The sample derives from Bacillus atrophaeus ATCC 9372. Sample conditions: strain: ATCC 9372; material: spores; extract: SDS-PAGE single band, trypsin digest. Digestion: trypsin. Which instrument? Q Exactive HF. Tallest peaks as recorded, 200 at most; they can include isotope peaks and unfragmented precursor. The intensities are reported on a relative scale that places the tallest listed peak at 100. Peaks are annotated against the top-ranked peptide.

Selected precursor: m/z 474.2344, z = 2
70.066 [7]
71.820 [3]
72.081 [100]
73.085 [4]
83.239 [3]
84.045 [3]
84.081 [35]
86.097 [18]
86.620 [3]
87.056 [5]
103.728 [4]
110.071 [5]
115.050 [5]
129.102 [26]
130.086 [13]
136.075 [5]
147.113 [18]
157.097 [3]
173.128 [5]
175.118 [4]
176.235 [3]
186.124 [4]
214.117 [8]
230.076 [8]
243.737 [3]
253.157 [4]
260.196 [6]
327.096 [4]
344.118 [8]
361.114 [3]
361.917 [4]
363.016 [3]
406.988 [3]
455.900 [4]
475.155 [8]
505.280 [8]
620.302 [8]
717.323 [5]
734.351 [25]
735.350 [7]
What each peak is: y1+ 147.11, y2+ 260.20, y4+ 505.28, y5+ 620.30, y6+ 734.35, b2+ 115.05, b3+ 214.12, y1-H2O+ 129.10, y1-NH3+ 130.09, y6-NH3+ 717.32, a2+ 87.06, a3+ 186.12, int. GV 157.10, int. ND 230.08, int. NDN 344.12, int. DNM 361.11, Imm-V 72.08, Imm-K-NH3 84.08, Imm-L/I 86.10, Imm-V M+1 73.09, y6+ M+1 735.35
Best hit: GGVNDNMIK
Assignment confidence: 0.99
Modified residues: none
Matched intensity: 81%
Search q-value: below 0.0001
Neutral mass: 946.454 Da